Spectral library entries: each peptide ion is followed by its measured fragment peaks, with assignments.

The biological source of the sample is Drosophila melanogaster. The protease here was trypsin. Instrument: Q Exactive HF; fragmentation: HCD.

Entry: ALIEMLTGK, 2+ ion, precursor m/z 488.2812
70.066 55
72.082 104
84.082 81 Imm-K-NH3
86.097 999 Imm-L/I
101.072 70
110.072 47
120.082 94
129.103 141 y1-H2O
130.087 56 y1-NH3
147.113 102 y1
157.134 571 a2
173.129 280
175.119 53
182.154 88
185.129 260 b2
187.144 131 int. LT-CO
199.181 119
201.124 81 y4-NH3^2+
204.135 207 y2
215.139 78 int. LT
225.197 110
243.134 130 int. IE
261.091 44 int. EM
288.203 143
296.233 129
305.183 189 y3
324.228 90
368.120 42
374.174 54 int. IEM
418.268 71 y4
549.308 207 y5
586.323 47
652.334 94
655.347 44
660.340 46 y6-H2O
678.350 263 y6
770.492 47
773.424 106 y7-H2O
791.438 180 y7
792.432 63
Match confidence: 0.99

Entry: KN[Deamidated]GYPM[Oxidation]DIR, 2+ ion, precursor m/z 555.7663
84.081 999 Imm-K-NH3
86.097 342 Imm-L/I
101.108 43 a1
126.276 22
129.092 22
129.103 498
130.086 44
136.076 27 Imm-Y
147.113 97
154.326 33
157.097 79
175.119 85 y1
185.166 24
199.181 240
209.094 26
218.794 397
226.118 75 b2-H2O
227.176 131
244.130 109 b2
288.203 715 y2
302.761 26
343.163 75
360.123 42 int. PM[Oxidation]D
425.396 74
464.212 44 b4
523.766 45 prec-CH4SO^2+
568.293 33
583.328 151
647.318 132 y5
759.333 41 b7-CH4SO
767.358 111
803.406 283 y7-CH4SO
823.325 37 b7
867.402 132 y7
872.426 26
881.455 26
882.444 112
901.401 25
918.434 294 y8-CH4SO
982.433 124 y8
Match confidence: 0.99

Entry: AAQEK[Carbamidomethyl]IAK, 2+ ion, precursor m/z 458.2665
84.045 204 Imm-E-H2O
84.082 245 Imm-K-NH3
86.097 45 Imm-L/I
89.072 61
101.072 465 Imm-Q
115.087 999 a2
129.102 298 y1-H2O
130.087 269 y1-NH3
141.103 104
143.082 512 b2
147.113 430 y1
183.077 41
186.124 88
200.103 113 int. AQ
218.150 249 y2
219.497 137
258.109 57 int. QE
271.141 59 b3
280.130 66
331.234 131 y3
356.206 190
369.220 69
378.224 286 y6-H2O^2+
378.718 518 y6-NH3^2+
387.229 109 y6^2+
400.239 49
405.230 155
409.173 69
422.748 322 y7^2+
426.201 41
428.251 82 int. EK[Carbamidomethyl]I
435.757 56
516.350 196 y4
539.284 96
610.327 56
627.360 97
645.392 306 y5
698.384 77 b6
756.428 176 y6-NH3
773.452 167 y6
Match confidence: 0.90

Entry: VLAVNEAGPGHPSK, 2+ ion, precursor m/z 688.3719
110.072 47 Imm-H
129.102 110 y1-H2O
143.118 199 int. AV-CO
147.113 217 y1
159.092 131
171.113 90 int. AV
175.119 83
185.165 841 a2
213.160 999 b2
234.145 55 y2
239.174 53
244.093 133 int. NE
260.197 106
272.174 50
284.197 941 b3
302.764 45
331.197 567 y3
349.161 98 int. GPGH
355.268 95
402.178 51
414.195 54 int. AVNE
420.199 130
430.173 199
497.240 114 y10^2+
515.261 50
546.776 54 y11^2+
582.294 117 y12^2+
622.331 237 y6
663.282 206
679.354 506 y7
750.390 502 y8
833.391 110
861.428 78 y9-H2O
879.427 258 y9
976.440 134 y10-NH3
993.478 810 y10
1017.546 54 a11
1045.540 50 b11
1092.547 271 y11
1163.580 440 y12
Match confidence: 0.99

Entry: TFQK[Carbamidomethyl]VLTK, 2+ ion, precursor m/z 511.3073
72.082 99 Imm-V
74.061 141 a1
84.045 127 Imm-Q-NH3
84.081 450 Imm-K-NH3
86.097 316 Imm-L/I
88.040 171
101.071 221 Imm-Q
110.072 186
120.081 177 Imm-F
127.051 141
129.102 628 y1-H2O
130.086 329 y1-NH3
141.102 123
147.113 501 y1
186.124 193
204.134 424
218.060 84
219.337 227
221.128 999 a2
248.160 188 y2
249.124 113 b2
280.128 84
317.218 119
361.246 99 y3
378.740 88 y6-NH3^2+
388.256 148
402.221 103
460.313 82 y4
460.783 128 y7^2+
493.180 82
501.335 94
502.743 81
521.173 84
645.429 176 y5
661.372 84 b5
705.280 133
756.463 141 y6-NH3
773.493 220 y6
774.484 102
803.431 82
Match confidence: 0.90